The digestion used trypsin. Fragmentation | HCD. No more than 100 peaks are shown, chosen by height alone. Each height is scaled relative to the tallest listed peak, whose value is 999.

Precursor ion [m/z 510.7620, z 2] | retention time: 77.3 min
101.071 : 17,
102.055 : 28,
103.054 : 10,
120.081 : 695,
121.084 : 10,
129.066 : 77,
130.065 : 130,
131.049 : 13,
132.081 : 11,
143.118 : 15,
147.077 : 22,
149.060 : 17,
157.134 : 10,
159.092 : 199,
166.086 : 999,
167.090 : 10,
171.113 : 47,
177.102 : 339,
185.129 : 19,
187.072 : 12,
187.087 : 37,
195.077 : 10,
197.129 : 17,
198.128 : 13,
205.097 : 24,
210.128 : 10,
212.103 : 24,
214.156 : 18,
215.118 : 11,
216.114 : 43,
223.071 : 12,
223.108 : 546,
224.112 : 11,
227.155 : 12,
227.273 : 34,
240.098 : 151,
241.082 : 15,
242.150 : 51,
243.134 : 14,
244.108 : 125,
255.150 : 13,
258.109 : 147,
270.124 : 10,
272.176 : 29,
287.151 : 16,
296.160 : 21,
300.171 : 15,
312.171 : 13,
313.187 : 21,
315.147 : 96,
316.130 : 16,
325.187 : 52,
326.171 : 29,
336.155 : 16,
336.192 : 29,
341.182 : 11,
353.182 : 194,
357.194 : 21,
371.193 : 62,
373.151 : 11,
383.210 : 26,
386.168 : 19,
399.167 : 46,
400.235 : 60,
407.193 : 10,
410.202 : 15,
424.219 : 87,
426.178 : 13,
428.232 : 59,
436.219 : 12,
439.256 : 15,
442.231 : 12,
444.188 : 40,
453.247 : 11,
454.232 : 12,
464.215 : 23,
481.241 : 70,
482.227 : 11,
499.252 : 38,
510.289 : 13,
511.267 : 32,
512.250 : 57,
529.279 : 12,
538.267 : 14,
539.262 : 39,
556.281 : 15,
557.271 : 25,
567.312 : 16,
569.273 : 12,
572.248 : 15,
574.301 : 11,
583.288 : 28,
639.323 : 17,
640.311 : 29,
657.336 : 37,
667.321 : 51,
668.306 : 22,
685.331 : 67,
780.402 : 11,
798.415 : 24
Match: EQLAGWLGF
Confidence: 0.99
Could also be: none found
Modified residues: none; Monoisotopic mass: 1019.5076 Da; Explained intensity: 73%; Backbone bonds with an ion: 7 of 8; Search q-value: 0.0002; Precursor neutral mass: 1019.509 Da; Order taken from the database: E1-Q2
Peak annotations: 166.086: y1, 120.081: imm(F), 223.108: y2, 159.092: imm(W), 353.182: b3-H2O, 240.098: b2-H2O, 258.109: b2, 244.108: int GW, 315.147: int AGW, 424.219: b4-H2O, 129.066: int AG, 481.241: b5-H2O, 685.331: b6, 371.193: b3, 428.232: int LAGW, 667.321: b6-H2O, 242.150: int QL, 171.113: int LG, 216.114: int GW-CO, 499.252: b5, 657.336: a6, 272.176: int WL-CO, 336.192: y3, 102.055: a1, 798.415: b7, 205.097: y2-H2O, 668.306: b6-NH3, 357.194: int GWL, 313.187: int QLA, 185.129: int LA, 214.156: int QL-CO, 101.071: imm(Q), 143.118: int LG-CO, 241.082: b2-NH3, 300.171: int WL, 442.231: b4, 482.227: b5-NH3, 224.112: y2 M+1, 780.402: b7-H2O, 167.090: y1 M+1, 157.134: int LA-CO, 121.084: imm(F) M+1